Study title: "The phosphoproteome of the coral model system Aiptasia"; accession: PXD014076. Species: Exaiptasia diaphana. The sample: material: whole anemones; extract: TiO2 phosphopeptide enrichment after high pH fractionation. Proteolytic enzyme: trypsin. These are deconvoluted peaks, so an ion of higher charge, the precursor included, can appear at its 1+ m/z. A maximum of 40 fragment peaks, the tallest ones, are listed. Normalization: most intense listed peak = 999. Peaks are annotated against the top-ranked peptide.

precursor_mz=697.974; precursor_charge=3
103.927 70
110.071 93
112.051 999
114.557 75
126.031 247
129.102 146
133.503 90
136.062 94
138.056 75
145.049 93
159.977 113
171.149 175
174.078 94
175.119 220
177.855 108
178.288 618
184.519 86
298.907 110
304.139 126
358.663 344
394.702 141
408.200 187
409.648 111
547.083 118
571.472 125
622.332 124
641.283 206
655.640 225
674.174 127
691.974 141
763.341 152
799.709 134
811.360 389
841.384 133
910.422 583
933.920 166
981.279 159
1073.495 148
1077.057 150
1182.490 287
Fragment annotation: 110.071 = immonium H | 175.119 = y1 | 641.283 = b10(2+) | 691.974 = precursor-H2O(3+) | 763.341 = y13(2+) | 811.360 = y7 | 841.384 = y14(2+) | 910.422 = y8 | 1073.495 = y9 | 1182.490 = b9
Best hit: RS[+79.9663]SRPHSMYVSYAEGER
Estimated probability: 45%
Runners-up: RSS[+79.9663]RPHSMYVSYAEGER 30%; RSSRPHS[+79.9663]MYVSYAEGER 15%
Positional isomers that this scan does not fully resolve.
Source protein: Uncharacterized protein (A0A913XQA7) | Position in protein: 2652-2668 | Species: Exaiptasia diaphana | Neutral mass: 2090.900 Da